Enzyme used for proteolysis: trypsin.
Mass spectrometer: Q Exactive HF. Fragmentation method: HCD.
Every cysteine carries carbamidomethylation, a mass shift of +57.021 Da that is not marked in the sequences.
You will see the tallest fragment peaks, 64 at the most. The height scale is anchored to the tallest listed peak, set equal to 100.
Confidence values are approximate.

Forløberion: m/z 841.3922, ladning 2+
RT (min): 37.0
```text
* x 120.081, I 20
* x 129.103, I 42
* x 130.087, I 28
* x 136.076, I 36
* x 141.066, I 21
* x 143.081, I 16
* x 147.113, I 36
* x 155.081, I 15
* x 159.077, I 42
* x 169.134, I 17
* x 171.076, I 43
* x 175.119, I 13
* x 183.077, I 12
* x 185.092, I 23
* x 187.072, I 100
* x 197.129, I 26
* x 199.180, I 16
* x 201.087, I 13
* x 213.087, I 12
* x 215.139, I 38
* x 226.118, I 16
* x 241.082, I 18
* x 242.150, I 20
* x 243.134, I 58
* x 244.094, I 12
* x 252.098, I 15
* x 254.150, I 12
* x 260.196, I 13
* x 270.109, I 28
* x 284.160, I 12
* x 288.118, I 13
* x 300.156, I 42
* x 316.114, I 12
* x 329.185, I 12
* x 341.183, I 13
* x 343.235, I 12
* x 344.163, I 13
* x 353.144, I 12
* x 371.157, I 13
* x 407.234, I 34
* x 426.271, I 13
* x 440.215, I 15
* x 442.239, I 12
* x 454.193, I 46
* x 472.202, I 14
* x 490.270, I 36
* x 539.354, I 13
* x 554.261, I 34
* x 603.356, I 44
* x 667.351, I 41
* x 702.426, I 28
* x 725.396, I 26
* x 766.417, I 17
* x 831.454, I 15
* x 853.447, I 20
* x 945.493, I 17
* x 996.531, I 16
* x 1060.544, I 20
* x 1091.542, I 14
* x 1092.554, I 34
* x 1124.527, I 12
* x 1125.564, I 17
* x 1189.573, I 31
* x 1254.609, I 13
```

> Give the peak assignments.
y1 147.113; y2 260.196; y3 407.234; y4 554.261; y5 667.351; y6 766.417; y9 1124.527; b2 187.072; b3 300.156; y1-18 129.103; y1-17 130.087; y3-64 343.235; y4-64 490.270; y5-64 603.356; y6-64 702.426; y10-64 1189.573; a2 159.077

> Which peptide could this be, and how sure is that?
GELEEDNEVLM[Oxidation]M[Oxidation]IK
Match confidence: 0.99

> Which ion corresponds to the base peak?
The peak at m/z 187.072 comes from b2, that is, the first 2 residues (GE), charge 1+.